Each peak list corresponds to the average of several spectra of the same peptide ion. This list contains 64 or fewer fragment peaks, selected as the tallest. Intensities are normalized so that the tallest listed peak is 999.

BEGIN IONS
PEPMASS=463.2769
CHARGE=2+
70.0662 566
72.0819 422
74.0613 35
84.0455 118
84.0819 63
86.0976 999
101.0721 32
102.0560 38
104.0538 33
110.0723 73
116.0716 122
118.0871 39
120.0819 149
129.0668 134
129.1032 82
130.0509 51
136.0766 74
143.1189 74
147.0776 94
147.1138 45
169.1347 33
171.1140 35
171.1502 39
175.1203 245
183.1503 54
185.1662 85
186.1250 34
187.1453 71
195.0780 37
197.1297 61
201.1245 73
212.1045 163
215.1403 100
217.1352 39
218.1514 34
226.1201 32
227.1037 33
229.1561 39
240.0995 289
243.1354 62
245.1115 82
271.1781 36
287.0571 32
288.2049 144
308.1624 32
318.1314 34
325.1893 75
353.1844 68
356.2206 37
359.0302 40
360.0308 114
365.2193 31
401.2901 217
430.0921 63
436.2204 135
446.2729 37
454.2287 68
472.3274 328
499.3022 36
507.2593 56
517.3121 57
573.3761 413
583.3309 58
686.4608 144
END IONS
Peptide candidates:
1. Q[Gln->pyro-Glu]QLTALIR (99%)
Monoisotopic mass: 924.5393 Da
Intensity explained: 53%
Taxon: Escherichia coli
Identified fragments:
imm. T 74.0613
a1 84.0455
imm. L/I 86.0976
imm. Q 101.0721
y1 175.1203
int LT-CO 187.1453
int LT-H2O 197.1297
a2 212.1045
int LT 215.1403
b2 240.0995
y2-NH3 271.1781
y2 288.2049
a3 325.1893
b3 353.1844
y3 401.2901
b4-H2O 436.2204
b4 454.2287
y4 472.3274
b5-H2O 507.2593
y5 573.3761
y6 686.4608

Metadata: Sample species: Escherichia coli. Method used for fragmentation: HCD.